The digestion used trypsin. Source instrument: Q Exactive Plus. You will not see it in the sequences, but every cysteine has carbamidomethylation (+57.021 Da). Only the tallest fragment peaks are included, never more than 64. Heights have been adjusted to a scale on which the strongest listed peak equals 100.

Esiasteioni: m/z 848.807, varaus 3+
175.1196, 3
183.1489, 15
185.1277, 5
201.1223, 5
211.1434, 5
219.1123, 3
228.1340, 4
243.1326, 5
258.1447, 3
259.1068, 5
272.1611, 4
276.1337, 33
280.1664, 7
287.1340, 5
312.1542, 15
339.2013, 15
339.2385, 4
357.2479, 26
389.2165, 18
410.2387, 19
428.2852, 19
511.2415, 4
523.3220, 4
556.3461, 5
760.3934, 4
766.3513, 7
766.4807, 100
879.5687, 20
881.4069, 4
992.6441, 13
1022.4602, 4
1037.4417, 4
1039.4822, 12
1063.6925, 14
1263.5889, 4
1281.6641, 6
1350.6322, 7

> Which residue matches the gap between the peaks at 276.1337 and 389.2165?
gap=113.0828; residue=leucine or isoleucine (L/I); residue mass=113.0841

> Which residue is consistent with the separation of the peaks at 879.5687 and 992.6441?
Difference 113.0754, in line with leucine or isoleucine (L/I) (residue mass 113.0841).

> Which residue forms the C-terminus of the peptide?
K, lysine.

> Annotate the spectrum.
| m/z | ion |
|---|---|
| 357.2479 | y3 |
| 428.2852 | y4 |
| 556.3461 | y5 |
| 766.4807 | y7 |
| 879.5687 | y8 |
| 992.6441 | y9 |
| 1063.6925 | y10 |
| 276.1337 | b2 |
| 389.2165 | b3 |
| 881.4069 | b7 |
| 1039.4822 | b9 |
| 339.2385 | y3-H2O |
| 259.1068 | b2-NH3 |
| 1022.4602 | b9-NH3 |
| 1263.5889 | b11-H2O |
| 1350.6322 | b12-H2O |
| 183.1489 | int. IP-CO |
| 185.1277 | int. AL |
| 201.1223 | int. SL |
| 211.1434 | int. IP |
| 243.1326 | int. LE |
| 272.1611 | int. SAL |
| 287.1340 | int. QSA |
| 339.2013 | int. PLQ |
| 410.2387 | int. PLQA |

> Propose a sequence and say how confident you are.
FQIYSNQSALESLALIPLQAPLK
Match probability: 0.99